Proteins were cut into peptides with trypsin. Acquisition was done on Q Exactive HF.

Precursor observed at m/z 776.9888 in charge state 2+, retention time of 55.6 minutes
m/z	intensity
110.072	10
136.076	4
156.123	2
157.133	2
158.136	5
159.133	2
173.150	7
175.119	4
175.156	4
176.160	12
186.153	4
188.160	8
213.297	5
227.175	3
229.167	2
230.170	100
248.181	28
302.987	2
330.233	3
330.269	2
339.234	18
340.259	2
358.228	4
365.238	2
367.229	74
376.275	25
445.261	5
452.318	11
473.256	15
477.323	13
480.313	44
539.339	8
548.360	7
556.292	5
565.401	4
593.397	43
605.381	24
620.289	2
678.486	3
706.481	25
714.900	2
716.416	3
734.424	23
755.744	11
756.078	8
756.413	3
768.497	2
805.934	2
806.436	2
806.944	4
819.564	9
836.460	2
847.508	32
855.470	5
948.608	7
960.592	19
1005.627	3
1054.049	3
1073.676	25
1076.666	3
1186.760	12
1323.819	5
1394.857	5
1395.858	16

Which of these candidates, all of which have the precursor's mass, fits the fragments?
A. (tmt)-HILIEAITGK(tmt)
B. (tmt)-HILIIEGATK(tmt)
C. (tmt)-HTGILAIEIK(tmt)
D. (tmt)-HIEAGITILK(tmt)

Candidate B, (tmt)-HILIIEGATK(tmt).

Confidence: near certain, 99%
What each peak is: immonium H 110.072, int(IL) 227.175, tag ion 230.170, a1 339.234, int(ILI) 340.259, b1 367.229, y1 376.275, a2 452.318, y2 477.323, b2 480.313, y3 548.360, a3 565.401, b3 593.397, y4 605.381, a4 678.486, b4 706.481, y5-H2O 716.416, y5 734.424, b5 819.564, y6 847.508, b6 948.608, y7 960.592, b7 1005.627, y8 1073.676, b8 1076.666, y9 1186.760